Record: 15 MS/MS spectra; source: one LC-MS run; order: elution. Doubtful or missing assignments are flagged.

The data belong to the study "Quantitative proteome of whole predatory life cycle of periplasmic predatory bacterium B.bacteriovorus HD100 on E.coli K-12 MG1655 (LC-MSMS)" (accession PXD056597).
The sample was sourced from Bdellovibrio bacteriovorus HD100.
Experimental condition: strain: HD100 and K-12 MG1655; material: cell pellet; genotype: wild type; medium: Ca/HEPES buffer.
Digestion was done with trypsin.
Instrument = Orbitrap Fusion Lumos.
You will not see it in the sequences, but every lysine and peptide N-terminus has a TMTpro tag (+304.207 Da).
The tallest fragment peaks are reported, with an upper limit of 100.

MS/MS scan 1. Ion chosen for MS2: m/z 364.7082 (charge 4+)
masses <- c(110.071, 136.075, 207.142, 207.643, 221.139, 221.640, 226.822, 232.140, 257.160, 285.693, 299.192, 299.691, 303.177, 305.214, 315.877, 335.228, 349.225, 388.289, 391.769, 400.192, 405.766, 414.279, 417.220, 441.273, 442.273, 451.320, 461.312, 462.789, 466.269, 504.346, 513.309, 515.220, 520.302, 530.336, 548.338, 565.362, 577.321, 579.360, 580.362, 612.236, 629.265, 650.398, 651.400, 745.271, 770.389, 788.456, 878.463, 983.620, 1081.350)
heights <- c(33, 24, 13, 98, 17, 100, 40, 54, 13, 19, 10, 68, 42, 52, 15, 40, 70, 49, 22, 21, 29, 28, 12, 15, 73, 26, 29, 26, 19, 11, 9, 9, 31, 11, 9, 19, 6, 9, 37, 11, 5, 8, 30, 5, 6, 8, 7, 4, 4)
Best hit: RHVLNDNAGR (0.99)
Assigned peaks: 232.140 -> y2 +GR, 303.177 -> y3 +A, 417.220 -> y4 +N, 461.312 -> b1 +R, 299.691 -> b2 2+ +H, 349.225 -> b3 2+ +V, 405.766 -> b4 2+ +L, 462.789 -> b5 2+ +N, 520.302 -> b6 2+ +D, 577.321 -> b7 2+ +N, 400.192 -> y4-NH3, 515.220 -> y5-NH3, 629.265 -> y6-NH3, 580.362 -> b2-H2O, 110.071 -> immonium H, 305.214 -> tag ion

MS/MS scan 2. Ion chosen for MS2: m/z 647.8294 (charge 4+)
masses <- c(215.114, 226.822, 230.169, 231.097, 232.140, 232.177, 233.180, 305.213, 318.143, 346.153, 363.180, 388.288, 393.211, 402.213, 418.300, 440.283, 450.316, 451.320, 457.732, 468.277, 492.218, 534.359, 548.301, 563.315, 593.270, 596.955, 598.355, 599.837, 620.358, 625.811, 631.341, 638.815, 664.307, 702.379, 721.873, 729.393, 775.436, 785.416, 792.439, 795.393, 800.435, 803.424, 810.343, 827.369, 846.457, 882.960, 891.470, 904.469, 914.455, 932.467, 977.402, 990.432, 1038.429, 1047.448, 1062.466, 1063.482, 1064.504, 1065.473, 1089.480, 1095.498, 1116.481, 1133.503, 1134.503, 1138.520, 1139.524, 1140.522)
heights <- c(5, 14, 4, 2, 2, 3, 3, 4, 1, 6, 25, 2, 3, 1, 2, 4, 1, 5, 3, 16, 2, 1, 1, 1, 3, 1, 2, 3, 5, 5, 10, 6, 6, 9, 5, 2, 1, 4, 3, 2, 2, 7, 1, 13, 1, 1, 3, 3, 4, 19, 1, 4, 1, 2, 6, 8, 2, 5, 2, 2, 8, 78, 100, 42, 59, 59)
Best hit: NEMSKEDM[Oxidation]QAAMM[Oxidation]K (0.80) or NEMSKEDM[Oxidation]QAAM[Oxidation]MK (0.05)
Assigned peaks for the leading candidate: 451.320 -> y1 +K, 598.355 -> y2 +M[Oxidation], 729.393 -> y3 +M, 800.435 -> y4 +A, 548.301 -> b2 +NE, 599.837 -> b5 2+ +MSK, 721.873 -> b7 2+ +ED, 795.393 -> b8 2+ +M[Oxidation], 534.359 -> y2-CH4SO, 305.213 -> tag ion

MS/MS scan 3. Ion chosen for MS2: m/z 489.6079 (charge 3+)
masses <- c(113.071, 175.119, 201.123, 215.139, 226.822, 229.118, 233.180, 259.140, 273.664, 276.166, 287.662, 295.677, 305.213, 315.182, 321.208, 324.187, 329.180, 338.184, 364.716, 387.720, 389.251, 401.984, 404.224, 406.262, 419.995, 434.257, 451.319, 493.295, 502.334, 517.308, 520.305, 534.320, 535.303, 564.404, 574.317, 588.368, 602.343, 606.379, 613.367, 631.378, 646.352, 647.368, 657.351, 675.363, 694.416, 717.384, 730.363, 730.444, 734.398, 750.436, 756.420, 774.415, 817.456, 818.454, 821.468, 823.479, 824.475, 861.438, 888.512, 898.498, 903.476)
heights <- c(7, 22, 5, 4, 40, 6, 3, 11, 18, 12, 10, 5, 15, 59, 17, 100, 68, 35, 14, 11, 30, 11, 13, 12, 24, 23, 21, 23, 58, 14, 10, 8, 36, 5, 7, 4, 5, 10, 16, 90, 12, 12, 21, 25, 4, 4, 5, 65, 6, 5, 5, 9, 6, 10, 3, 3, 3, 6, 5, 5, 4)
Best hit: TSLSGAELTQR (0.85)
Assigned peaks: 175.119 -> y1 +R, 404.224 -> y3 +TQ, 517.308 -> y4 +L, 646.352 -> y5 +E, 717.384 -> y6 +A, 774.415 -> y7 +G, 861.438 -> y8 +S, 406.262 -> b1 +T, 493.295 -> b2 +S, 606.379 -> b3 +L, 750.436 -> b5 +SG, 821.468 -> b6 +A, 588.368 -> b3-H2O, 305.213 -> tag ion

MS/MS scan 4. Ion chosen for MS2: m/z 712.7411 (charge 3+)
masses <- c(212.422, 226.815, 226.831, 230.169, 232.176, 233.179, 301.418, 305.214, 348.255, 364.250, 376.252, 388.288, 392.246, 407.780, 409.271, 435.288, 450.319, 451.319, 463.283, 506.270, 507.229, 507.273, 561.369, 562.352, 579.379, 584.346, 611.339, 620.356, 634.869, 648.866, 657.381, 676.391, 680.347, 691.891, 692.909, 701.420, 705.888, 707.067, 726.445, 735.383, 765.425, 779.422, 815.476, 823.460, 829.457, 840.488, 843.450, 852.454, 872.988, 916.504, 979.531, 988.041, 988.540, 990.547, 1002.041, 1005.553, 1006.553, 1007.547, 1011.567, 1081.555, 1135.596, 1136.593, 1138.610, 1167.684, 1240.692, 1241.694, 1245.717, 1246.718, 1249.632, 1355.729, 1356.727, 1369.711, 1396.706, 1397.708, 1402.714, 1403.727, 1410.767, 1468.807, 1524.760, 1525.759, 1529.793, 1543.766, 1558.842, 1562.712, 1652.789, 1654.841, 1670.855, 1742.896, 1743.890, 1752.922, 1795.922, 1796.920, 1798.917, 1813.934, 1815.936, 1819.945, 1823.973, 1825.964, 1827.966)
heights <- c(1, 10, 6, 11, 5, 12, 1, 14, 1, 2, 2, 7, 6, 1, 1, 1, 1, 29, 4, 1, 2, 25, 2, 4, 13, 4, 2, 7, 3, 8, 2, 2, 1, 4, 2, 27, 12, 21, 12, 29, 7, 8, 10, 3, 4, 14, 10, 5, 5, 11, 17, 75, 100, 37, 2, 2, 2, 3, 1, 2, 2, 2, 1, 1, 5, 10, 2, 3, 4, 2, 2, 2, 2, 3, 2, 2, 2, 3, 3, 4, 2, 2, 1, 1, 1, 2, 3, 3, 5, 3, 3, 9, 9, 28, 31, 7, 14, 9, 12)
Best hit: SDIDKENFQK (0.99)
Assigned peaks: 451.319 -> y1 +K, 579.379 -> y2 +Q, 726.445 -> y3 +F, 840.488 -> y4 +N, 701.420 -> y6 2+ +KE, 815.476 -> y8 2+ +ID, 872.988 -> y9 2+ +D, 392.246 -> b1 +S, 507.273 -> b2 +D, 620.356 -> b3 +I, 735.383 -> b4 +D, 1167.684 -> b5 +K, 584.346 -> b5 2+, 648.866 -> b6 2+ +E, 1410.767 -> b7 +N, 705.888 -> b7 2+, 779.422 -> b8 2+ +F, 843.450 -> b9 2+ +Q, 561.369 -> y2-H2O, 562.352 -> y2-NH3, 823.460 -> y4-NH3, 692.909 -> y6-NH3 2+, 364.250 -> a1, 707.067 -> prec-NH3 3+, 676.391 -> internal KEN, 305.214 -> tag ion

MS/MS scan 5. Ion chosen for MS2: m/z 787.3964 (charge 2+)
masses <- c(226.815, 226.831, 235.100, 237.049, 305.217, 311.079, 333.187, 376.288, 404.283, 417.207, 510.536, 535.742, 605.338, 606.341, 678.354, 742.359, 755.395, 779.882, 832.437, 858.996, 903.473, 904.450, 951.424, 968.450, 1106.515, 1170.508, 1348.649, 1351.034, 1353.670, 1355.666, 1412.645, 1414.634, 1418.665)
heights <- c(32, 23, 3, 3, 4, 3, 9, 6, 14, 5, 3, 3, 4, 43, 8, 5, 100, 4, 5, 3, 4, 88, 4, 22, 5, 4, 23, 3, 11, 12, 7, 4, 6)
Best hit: VSDPEAFTM[Oxidation]TR (0.90)
Assigned peaks: 742.359 -> y6, 968.450 -> y8 +PE, 1170.508 -> y10 +SD, 404.283 -> b1 +V, 606.341 -> b3 +SD, 832.437 -> b5 +PE, 903.473 -> b6 +A, 678.354 -> y6-CH4SO, 904.450 -> y8-CH4SO, 951.424 -> y8-NH3, 1106.515 -> y10-CH4SO, 376.288 -> a1, 755.395 -> prec-CH4SO 2+, 305.217 -> tag ion

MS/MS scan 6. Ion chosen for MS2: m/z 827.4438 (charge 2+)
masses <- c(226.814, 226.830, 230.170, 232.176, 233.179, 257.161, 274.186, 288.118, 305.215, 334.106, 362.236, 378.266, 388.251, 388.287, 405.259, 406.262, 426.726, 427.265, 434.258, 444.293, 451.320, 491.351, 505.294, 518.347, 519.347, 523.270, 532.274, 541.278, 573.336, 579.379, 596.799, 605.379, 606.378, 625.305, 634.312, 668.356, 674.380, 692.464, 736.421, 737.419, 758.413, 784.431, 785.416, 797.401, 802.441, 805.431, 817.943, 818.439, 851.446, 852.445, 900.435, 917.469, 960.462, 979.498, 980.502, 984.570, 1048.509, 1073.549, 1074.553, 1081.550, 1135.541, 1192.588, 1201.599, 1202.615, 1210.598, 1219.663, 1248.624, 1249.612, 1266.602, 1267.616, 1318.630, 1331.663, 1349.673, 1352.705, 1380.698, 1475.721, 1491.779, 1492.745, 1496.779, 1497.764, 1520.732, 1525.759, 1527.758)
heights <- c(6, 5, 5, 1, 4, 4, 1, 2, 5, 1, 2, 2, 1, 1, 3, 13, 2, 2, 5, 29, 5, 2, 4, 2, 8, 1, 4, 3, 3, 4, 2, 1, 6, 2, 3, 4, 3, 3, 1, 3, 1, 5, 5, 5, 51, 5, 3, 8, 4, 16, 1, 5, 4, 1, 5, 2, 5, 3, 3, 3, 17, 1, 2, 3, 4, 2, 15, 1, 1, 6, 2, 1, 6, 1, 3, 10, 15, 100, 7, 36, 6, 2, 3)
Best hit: TISMDQTEGLVR (0.99)
Assigned peaks: 274.186 -> y2 +VR, 444.293 -> y4 +GL, 573.336 -> y5 +E, 674.380 -> y6 +T, 802.441 -> y7 +Q, 917.469 -> y8 +D, 1048.509 -> y9 +M, 1135.541 -> y10 +S, 1248.624 -> y11 +I, 406.262 -> b1 +T, 519.347 -> b2 +I, 606.378 -> b3 +S, 737.419 -> b4 +M, 852.445 -> b5 +D, 980.502 -> b6 +Q, 1081.550 -> b7 +T, 1210.598 -> b8 +E, 1267.616 -> b9 +G, 1380.698 -> b10 +L, 257.161 -> y2-NH3, 427.265 -> y4-NH3, 784.431 -> y7-H2O, 785.416 -> y7-NH3, 900.435 -> y8-NH3, 1192.588 -> b8-H2O, 1249.612 -> b9-H2O, 378.266 -> a1, 491.351 -> a2, 1352.705 -> a10, 818.439 -> prec-H2O 2+, 288.118 -> internal TEG, 334.106 -> internal SMD, 305.215 -> tag ion
Apparently also in the isolation window: EAYEYLQK, charge 2, m/z 826.47; its peaks: 451.320 -> y1, 505.294 -> b2, 579.379 -> y2, 668.356 -> b3, 692.464 -> y3, 797.401 -> b4, 960.462 -> b5, 984.570 -> y5, 1073.549 -> b6, 1201.599 -> b7

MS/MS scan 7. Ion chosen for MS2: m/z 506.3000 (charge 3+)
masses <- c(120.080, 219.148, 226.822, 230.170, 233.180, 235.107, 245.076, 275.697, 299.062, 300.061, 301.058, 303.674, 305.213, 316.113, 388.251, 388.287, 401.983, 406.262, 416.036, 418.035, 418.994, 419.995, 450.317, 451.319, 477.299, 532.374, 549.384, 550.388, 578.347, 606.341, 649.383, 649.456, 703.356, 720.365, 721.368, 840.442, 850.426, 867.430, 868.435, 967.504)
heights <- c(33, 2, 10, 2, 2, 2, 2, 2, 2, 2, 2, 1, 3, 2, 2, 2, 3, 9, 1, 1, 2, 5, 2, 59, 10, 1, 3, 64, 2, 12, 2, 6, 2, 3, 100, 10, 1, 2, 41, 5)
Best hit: TAEDFVVK (0.99)
Assigned peaks: 451.319 -> y1 +K, 550.388 -> y2 +V, 275.697 -> y2 2+, 649.456 -> y3 +V, 406.262 -> b1 +T, 477.299 -> b2 +A, 606.341 -> b3 +E, 721.368 -> b4 +D, 868.435 -> b5 +F, 967.504 -> b6 +V, 532.374 -> y2-H2O, 703.356 -> b4-H2O, 850.426 -> b5-H2O, 578.347 -> a3, 840.442 -> a5, 245.076 -> internal ED, 316.113 -> internal AED, 120.080 -> immonium F, 305.213 -> tag ion

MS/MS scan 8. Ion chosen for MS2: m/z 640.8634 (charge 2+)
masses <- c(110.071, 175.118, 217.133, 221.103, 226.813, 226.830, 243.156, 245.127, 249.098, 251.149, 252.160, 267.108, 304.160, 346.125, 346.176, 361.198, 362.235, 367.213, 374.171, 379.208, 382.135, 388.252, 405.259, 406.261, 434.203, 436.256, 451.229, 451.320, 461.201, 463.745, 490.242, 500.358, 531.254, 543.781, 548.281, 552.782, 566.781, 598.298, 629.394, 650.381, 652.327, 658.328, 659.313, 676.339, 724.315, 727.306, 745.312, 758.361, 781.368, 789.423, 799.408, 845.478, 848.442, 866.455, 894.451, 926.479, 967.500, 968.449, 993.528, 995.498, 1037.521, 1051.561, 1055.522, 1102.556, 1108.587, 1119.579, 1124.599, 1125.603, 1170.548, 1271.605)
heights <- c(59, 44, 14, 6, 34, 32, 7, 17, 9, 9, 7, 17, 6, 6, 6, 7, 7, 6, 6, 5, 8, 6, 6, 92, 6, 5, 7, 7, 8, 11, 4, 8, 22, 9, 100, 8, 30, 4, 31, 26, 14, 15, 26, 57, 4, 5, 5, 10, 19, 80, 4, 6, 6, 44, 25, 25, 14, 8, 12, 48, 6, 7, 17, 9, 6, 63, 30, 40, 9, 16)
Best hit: MTDELVIR (0.90)
Assigned peaks: 175.118 -> y1 +R, 500.358 -> y4 +LVI, 629.394 -> y5 +E, 845.478 -> y7 +TD, 436.256 -> b1 +M, 652.327 -> b3 +TD, 781.368 -> b4 +E, 894.451 -> b5 +L, 993.528 -> b6 +V
Apparently also in the isolation window: TPFTDEHLQPFER, charge 3, m/z 641.00; its peaks: 304.160 -> y2, 451.229 -> y3, 548.281 -> y4, 650.381 -> b3, 676.339 -> y5, 789.423 -> y6, 866.455 -> b5, 926.479 -> y7, 995.498 -> b6, 1055.522 -> y8, 1170.548 -> y9, 1271.605 -> y10

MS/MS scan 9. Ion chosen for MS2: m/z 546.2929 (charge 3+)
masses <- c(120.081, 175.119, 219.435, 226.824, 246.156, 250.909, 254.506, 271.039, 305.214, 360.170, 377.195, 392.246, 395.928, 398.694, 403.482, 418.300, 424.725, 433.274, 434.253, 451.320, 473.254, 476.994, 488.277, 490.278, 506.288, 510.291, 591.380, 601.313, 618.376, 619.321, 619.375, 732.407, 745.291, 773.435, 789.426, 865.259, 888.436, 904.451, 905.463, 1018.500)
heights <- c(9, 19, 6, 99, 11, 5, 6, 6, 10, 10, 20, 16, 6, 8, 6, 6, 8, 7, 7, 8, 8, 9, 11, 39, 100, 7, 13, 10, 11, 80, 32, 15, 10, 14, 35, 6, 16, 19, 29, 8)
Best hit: SNLNDGIELMAR (0.99)
Assigned peaks: 175.119 -> y1 +R, 246.156 -> y2 +A, 377.195 -> y3 +M, 490.278 -> y4 +L, 619.321 -> y5 +E, 732.407 -> y6 +I, 789.426 -> y7 +G, 904.451 -> y8 +D, 1018.500 -> y9 +N, 392.246 -> b1 +S, 506.288 -> b2 +N, 619.375 -> b3 +L, 905.463 -> b6 +NDG, 360.170 -> y3-NH3, 473.254 -> y4-NH3, 601.313 -> y5-H2O, 488.277 -> b2-H2O, 888.436 -> b6-NH3, 591.380 -> a3, 305.214 -> tag ion

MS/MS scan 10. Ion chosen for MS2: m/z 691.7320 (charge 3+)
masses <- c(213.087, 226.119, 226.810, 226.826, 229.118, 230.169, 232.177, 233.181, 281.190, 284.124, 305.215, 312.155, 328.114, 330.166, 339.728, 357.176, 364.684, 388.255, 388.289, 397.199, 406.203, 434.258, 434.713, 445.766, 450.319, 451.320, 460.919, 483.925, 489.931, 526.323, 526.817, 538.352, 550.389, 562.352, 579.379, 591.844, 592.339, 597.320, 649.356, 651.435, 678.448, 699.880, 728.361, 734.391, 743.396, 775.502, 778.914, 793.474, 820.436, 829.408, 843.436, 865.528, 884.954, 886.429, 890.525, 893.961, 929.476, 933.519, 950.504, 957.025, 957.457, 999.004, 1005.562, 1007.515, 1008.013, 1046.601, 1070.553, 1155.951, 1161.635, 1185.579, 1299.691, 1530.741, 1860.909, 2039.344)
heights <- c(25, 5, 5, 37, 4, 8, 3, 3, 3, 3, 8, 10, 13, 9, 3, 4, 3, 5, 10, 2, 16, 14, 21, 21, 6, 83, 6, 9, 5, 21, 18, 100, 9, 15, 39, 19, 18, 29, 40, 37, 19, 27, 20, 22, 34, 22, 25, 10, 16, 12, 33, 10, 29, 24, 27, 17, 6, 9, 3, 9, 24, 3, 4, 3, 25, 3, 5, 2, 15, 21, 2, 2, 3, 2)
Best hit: DTVEAIIDHPQVK (0.99)
Assigned peaks: 451.320 -> y1 +K, 550.389 -> y2 +V, 678.448 -> y3 +Q, 339.728 -> y3 2+, 775.502 -> y4 +P, 388.255 -> y4 2+, 820.436 -> b5, 933.519 -> b6 +I, 1046.601 -> b7 +I, 1161.635 -> b8 +D, 305.215 -> tag ion
Apparently also in the isolation window: EYMTGALDPDVQK, charge 3, m/z 692.37; its peaks: 579.379 -> y2, 597.320 -> b2, 728.361 -> b3, 793.474 -> y4, 829.408 -> b4, 886.429 -> b5, 890.525 -> y5, 1005.562 -> y6, 1070.553 -> b7, 1185.579 -> b8

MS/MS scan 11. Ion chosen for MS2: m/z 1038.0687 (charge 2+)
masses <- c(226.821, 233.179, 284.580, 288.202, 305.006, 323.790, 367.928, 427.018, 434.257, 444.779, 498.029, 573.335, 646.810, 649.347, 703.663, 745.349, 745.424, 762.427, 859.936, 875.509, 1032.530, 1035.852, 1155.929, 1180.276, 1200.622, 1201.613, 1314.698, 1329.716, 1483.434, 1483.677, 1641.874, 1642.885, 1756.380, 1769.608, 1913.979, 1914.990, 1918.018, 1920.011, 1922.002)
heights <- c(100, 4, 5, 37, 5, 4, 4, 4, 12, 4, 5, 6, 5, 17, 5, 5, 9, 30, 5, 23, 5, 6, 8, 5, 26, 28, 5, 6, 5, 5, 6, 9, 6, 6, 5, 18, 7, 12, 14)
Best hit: ESGALLPASSVGEGLDLR (0.90)
Assigned peaks: 288.202 -> y2 +LR, 573.335 -> y5 +GLD, 1032.530 -> y10, 1200.622 -> y12 +PA, 1641.874 -> y17, 434.257 -> b1 +E, 649.347 -> b4 +SGA, 762.427 -> b5 +L, 875.509 -> b6 +L, 1642.885 -> y17 13C

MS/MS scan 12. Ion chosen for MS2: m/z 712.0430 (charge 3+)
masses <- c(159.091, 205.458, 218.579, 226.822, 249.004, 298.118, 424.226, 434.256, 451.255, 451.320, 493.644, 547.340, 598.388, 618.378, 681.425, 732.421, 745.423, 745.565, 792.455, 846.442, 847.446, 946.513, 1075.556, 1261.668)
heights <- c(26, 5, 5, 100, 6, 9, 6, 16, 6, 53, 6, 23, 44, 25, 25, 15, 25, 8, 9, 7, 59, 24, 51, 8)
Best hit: ELANDVEWQM[Oxidation]FK (0.99)
Assigned peaks: 451.320 -> y1 +K, 598.388 -> y2 +F, 745.423 -> y3 +M[Oxidation], 434.256 -> b1 +E, 547.340 -> b2 +L, 618.378 -> b3 +A, 732.421 -> b4 +N, 847.446 -> b5 +D, 946.513 -> b6 +V, 1075.556 -> b7 +E, 681.425 -> y3-CH4SO, 159.091 -> immonium W

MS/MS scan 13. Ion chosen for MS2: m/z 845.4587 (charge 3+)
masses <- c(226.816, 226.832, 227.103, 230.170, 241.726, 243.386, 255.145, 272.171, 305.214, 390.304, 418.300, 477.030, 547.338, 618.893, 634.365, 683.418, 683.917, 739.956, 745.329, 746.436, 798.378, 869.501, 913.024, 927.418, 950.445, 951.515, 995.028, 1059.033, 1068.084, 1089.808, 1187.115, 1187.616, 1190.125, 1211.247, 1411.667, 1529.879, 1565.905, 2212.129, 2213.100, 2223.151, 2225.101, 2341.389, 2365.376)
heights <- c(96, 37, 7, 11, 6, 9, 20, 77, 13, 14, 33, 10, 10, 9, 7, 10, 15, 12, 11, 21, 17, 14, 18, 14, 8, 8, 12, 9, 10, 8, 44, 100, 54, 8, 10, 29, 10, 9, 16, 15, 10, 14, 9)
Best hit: IESGKLELEESYFEPR (0.99)
Assigned peaks: 272.171 -> y2 +PR, 798.378 -> y6, 927.418 -> y7 +E, 1411.667 -> y11, 1059.033 -> y15 2+, 418.300 -> b1 +I, 547.338 -> b2 +E, 634.365 -> b3 +S, 618.893 -> b6 2+ +GKL, 683.418 -> b7 2+ +E, 739.956 -> b8 2+ +L, 255.145 -> y2-NH3, 390.304 -> a1, 305.214 -> tag ion, 683.917 -> b7 2+ 13C

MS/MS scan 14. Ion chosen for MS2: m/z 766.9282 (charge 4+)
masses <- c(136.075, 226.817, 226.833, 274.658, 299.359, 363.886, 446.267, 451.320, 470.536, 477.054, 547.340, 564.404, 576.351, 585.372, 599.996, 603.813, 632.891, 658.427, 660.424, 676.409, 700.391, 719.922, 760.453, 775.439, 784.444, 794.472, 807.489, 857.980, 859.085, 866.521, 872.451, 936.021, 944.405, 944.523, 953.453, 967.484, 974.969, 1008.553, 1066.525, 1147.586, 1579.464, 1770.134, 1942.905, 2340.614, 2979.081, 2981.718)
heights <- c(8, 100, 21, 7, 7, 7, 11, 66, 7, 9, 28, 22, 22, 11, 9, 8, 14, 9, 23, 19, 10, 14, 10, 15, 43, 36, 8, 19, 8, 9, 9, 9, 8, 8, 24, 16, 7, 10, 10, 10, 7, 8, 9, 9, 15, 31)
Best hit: KVEADLSSEFTAEELDQLK (0.99)
Assigned peaks: 451.320 -> y1 +K, 564.404 -> y2 +L, 807.489 -> y4 +DQ, 576.351 -> b5 2+, 632.891 -> b6 2+ +L, 676.409 -> b7 2+ +S, 719.922 -> b8 2+ +S, 784.444 -> b9 2+ +E, 857.980 -> b10 2+ +F, 1008.553 -> b13 2+ +TAE, 775.439 -> b9-H2O 2+

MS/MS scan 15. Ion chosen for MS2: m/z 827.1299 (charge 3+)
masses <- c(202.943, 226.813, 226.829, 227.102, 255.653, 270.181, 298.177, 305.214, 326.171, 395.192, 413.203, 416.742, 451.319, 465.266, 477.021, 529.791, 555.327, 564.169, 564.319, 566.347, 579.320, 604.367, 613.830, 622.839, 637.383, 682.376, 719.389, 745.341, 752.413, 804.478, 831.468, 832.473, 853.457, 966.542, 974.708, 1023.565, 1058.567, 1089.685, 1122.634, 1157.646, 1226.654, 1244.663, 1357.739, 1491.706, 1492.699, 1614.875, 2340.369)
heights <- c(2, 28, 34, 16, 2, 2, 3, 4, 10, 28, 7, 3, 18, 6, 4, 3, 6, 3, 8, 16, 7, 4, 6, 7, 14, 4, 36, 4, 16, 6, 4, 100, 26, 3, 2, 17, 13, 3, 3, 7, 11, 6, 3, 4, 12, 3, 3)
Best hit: EGLDIPEVSLVGITDADK (0.99)
Assigned peaks: 451.319 -> y1 +K, 566.347 -> y2 +D, 637.383 -> y3 +A, 752.413 -> y4 +D, 853.457 -> y5 +T, 966.542 -> y6 +I, 1023.565 -> y7 +G, 1122.634 -> y8 +V, 604.367 -> b3 +EGL, 719.389 -> b4 +D, 832.473 -> b5 +I, 1058.567 -> b7 +PE, 1157.646 -> b8 +V, 1244.663 -> b9 +S, 1226.654 -> b9-H2O, 804.478 -> a5, 227.102 -> internal PE, 270.181 -> internal LVG, 326.171 -> internal DIP, 413.203 -> internal PEVS, 305.214 -> tag ion